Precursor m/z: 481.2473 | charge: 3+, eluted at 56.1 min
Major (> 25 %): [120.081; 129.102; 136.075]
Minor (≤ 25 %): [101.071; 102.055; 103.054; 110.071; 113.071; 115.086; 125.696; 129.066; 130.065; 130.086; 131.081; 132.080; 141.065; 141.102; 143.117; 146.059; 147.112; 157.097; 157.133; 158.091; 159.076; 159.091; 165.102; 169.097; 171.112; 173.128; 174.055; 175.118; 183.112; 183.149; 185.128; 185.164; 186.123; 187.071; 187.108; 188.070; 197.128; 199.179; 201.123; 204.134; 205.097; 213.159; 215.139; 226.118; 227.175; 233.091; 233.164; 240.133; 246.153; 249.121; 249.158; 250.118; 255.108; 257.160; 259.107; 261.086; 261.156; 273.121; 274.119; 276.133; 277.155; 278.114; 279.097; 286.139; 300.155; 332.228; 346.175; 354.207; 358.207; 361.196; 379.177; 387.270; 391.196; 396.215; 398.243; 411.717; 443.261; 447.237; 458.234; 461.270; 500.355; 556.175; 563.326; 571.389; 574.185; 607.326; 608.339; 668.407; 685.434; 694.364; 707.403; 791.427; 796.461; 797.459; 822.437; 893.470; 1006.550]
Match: GTNYLADVFEK[Carbamidomethyl]K (prob. 0.70); or none of these (prob. 0.30)
Precursor neutral mass: 1440.720 Da
Marked peaks: {"147.112": "y1", "332.228": "y2", "461.270": "y3", "608.339": "y4", "707.403": "y5", "354.207": "y5++", "822.437": "y6", "411.717": "y6++", "893.470": "y7", "447.237": "y7++", "1006.550": "y8", "159.076": "b2", "273.121": "b3", "129.102": "y1-H2O", "130.086": "y1-NH3", "443.261": "y3-H2O", "141.065": "b2-H2O", "255.108": "b3-H2O", "131.081": "a2", "157.133": "int(LA-CO)", "185.128": "int(LA)", "187.071": "int(AD)", "249.158": "int(YL-CO)", "250.118": "int(NY-CO)", "277.155": "int(YL)", "278.114": "int(NY)", "286.139": "int(ADV)", "300.155": "int(LAD)", "391.196": "int(NYL)", "102.055": "imm E", "120.081": "imm F", "136.075": "imm Y"}

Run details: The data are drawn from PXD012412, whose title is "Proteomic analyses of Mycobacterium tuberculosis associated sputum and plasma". The study covers Mycobacterium tuberculosis and Homo sapiens. Conditions of this sample: extract: FASP tryptic digest. Digestion: trypsin. The mass spectrometer used was Q Exactive, with HCD as the fragmentation method.